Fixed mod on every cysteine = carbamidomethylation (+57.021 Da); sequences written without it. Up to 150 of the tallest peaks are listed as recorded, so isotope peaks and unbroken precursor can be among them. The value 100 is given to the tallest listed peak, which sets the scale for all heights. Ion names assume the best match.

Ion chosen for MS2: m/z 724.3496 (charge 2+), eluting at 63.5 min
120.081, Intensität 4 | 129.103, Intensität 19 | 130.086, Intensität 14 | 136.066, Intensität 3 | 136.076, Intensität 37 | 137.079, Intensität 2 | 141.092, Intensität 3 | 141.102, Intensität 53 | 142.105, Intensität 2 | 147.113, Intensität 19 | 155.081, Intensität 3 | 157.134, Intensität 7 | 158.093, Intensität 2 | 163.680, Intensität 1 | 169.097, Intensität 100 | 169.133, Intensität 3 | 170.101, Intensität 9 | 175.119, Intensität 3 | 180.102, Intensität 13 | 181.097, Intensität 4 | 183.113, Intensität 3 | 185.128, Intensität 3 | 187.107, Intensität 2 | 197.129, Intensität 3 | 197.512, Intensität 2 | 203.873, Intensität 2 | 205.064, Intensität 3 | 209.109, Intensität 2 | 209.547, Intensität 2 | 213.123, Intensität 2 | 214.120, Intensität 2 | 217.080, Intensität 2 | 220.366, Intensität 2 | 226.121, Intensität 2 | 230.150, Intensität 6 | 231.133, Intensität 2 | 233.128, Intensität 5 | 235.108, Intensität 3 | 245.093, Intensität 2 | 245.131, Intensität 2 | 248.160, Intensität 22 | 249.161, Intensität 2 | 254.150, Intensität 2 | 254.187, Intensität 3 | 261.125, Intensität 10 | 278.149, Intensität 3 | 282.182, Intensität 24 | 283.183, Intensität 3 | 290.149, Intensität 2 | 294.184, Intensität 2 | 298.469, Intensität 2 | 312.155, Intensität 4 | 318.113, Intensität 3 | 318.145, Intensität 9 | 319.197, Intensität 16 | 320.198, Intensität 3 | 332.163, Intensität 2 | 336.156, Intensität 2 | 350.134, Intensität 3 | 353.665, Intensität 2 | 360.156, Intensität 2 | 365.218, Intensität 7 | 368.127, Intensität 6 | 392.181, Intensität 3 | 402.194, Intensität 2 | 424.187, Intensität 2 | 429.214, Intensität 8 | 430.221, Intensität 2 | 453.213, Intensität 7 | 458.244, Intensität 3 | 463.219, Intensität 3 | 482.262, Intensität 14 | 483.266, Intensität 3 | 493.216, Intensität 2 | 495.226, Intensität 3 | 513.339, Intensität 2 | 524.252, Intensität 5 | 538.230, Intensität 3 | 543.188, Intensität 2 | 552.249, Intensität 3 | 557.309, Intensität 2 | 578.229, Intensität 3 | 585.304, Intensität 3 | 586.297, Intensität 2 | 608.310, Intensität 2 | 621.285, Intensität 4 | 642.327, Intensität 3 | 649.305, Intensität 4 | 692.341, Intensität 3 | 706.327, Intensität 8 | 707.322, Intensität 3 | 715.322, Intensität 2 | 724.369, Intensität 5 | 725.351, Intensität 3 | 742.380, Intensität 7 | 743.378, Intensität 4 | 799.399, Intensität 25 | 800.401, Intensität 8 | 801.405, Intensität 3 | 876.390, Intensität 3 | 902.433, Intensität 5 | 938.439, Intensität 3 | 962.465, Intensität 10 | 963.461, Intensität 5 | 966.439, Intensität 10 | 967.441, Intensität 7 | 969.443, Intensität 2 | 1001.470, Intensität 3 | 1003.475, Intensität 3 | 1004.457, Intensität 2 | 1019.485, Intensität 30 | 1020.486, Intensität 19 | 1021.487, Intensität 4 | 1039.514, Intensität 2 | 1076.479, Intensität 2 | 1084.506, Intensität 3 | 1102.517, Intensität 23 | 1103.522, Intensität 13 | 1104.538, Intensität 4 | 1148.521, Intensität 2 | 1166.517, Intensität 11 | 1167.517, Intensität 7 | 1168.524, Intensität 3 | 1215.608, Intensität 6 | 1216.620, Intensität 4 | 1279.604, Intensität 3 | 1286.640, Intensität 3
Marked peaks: 147.113 y1, 248.160 y2, 319.197 y3, 482.262 y4, 742.380 y6, 799.399 y7, 962.465 y8, 1019.485 y9, 1166.517 y10, 1279.604 y11, 169.097 b2, 282.182 b3, 429.214 b4, 649.305 b6, 706.327 b7, 966.439 b9, 129.103 y1-H2O, 130.086 y1-NH3, 230.150 y2-H2O, 231.133 y2-NH3, 1001.470 y9-H2O, 1102.517 y10-CH4SO, 1148.521 y10-H2O, 1215.608 y11-CH4SO, 1286.640 y12-CH4SO, 365.218 b4-CH4SO, 585.304 b6-CH4SO, 642.327 b7-CH4SO, 141.102 a2, 254.187 a3, 938.439 a9, 155.081 GP internal, 157.134 AI-CO internal, 185.128 AI internal, 205.064 M[Oxidation]G internal, 235.108 YA internal, 261.125 IM[Oxidation] internal, 318.145 YGP internal, 332.163 AIM[Oxidation] internal, 336.156 YAT internal, 368.127 M[Oxidation]GY internal, 424.187 PYY internal, 495.226 PYYA internal, 136.076 Imm-Y, 137.079 Imm-Y isotope, 142.105 a2 isotope, 170.101 b2 isotope, 249.161 y2 isotope, 283.183 b3 isotope, 320.198 y3 isotope, 483.266 y4 isotope, 743.378 y6 isotope, 800.401 y7 isotope, 801.405 y7 2nd isotope, 963.461 y8 isotope, 967.441 b9 isotope, 1020.486 y9 isotope, 1021.487 y9 2nd isotope, 1103.522 y10-CH4SO isotope, 1167.517 y10 isotope, 1168.524 y10 2nd isotope, 1216.620 y11-CH4SO isotope
Candidate: PAIM[Oxidation]GYGPYYATK
Confidence in the match: high, 99%
PTMs: oxidation on M4; Chemical formula: C68H98N14O19S; Monoisotopic mass: 1446.6853 Da; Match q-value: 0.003

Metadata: A chain-elongating enrichment culture dominated by Clostridium kluyveri was grown in batch bioreactors with ethanol as the only substrate (or with added acetate or butyrate) to test whether the catabolic stoichiometry shifts, for example to direct ethanol-to-hexanoate conversion. Whole-cell shotgun proteomics compared biomass from the inoculum with samples taken at the start of later metabolic phases of the ethanol-only batch, each injected in technical replicate. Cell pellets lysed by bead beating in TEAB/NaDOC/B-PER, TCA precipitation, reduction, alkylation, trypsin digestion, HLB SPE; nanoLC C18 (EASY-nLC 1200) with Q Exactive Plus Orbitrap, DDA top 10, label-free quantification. The sample: organism: Clostridium kluyveri-dominated enrichment culture; material: cell pellet; medium: mineral medium. Digested with trypsin. Fragmentation was done with HCD.